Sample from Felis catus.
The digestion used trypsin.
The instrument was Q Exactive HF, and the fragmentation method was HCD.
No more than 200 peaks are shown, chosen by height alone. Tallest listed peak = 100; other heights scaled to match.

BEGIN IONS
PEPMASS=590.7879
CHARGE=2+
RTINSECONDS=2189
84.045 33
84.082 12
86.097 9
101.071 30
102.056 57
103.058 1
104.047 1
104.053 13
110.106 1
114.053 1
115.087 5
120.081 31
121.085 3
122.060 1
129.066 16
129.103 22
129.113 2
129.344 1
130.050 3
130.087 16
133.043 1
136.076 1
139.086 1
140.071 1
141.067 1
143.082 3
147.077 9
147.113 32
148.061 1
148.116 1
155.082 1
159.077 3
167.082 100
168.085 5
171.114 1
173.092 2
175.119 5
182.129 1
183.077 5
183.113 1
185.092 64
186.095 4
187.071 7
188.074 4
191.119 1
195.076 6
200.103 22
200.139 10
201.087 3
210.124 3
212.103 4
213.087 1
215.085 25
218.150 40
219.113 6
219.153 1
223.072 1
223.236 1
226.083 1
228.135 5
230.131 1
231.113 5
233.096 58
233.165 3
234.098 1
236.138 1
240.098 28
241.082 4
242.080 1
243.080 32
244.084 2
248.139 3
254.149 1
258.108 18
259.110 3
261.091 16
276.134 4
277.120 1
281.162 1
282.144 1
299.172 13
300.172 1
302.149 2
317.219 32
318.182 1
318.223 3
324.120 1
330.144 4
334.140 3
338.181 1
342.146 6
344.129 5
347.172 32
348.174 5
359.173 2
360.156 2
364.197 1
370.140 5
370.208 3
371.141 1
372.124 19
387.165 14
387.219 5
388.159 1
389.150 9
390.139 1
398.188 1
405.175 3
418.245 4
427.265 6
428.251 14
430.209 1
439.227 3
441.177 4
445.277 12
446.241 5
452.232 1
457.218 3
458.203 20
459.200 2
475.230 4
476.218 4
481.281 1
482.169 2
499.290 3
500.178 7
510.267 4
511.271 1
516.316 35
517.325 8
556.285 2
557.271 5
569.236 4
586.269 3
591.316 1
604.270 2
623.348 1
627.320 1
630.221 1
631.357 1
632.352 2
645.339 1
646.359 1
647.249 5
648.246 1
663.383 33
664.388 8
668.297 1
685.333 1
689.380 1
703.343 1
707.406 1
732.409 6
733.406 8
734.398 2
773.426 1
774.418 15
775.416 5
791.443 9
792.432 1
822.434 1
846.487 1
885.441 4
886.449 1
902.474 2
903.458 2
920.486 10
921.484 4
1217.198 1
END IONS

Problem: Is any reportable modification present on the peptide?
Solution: Negative.

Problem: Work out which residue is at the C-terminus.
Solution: It is lysine (K).

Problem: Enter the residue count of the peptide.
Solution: Residues: 10.

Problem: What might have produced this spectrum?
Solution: {"EMEQFAQVAK": "99%"}

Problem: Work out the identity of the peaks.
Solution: {"84.05": "E-H2O immonium", "84.08": "K-NH3 immonium", "101.07": "Q immonium", "102.06": "a1", "103.06": "a1 iso1", "104.05": "M immonium", "120.08": "F immonium", "121.09": "F immonium iso1", "129.10": "y1-H2O", "130.09": "y1-NH3", "147.11": "y1", "148.12": "y1 iso1", "171.11": "internal VA", "191.12": "internal FA-CO", "200.10": "internal AQ", "200.14": "y2-H2O", "218.15": "y2", "219.11": "internal FA", "219.15": "y2 iso1", "228.14": "internal QV", "233.10": "a2", "234.10": "a2 iso1", "240.10": "internal EQ-H2O", "243.08": "b2-H2O", "244.08": "b2-H2O iso1", "248.14": "internal QF-CO", "258.11": "internal EQ", "259.11": "internal EQ iso1", "261.09": "b2", "276.13": "internal QF", "299.17": "internal AQV", "300.17": "internal AQV iso1", "317.22": "y3", "318.22": "y3 iso1", "347.17": "internal QFA", "348.17": "internal QFA iso1", "370.21": "internal AQVA", "371.14": "internal MEQ-H2O", "372.12": "b3-H2O", "387.17": "internal EQF-H2O", "389.15": "internal MEQ", "405.18": "internal EQF", "427.27": "y4-H2O", "428.25": "y4-NH3", "445.28": "y4", "446.24": "internal FAQV", "452.23": "y8-NH3++", "475.23": "internal QFAQ", "476.22": "internal EQFA", "499.29": "y5-NH3", "500.18": "b4-H2O", "516.32": "y5", "646.36": "y6-NH3", "647.25": "b5-H2O", "648.25": "b5-H2O iso1", "663.38": "y6", "664.39": "y6 iso1", "774.42": "y7-NH3", "775.42": "y7-NH3 iso1", "791.44": "y7", "902.47": "y8-H2O", "903.46": "y8-NH3", "920.49": "y8", "921.48": "y8 iso1"}

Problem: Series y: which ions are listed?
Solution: y1, y2, y3, y4, y5, y6, y7 and y8.

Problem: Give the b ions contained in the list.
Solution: b2.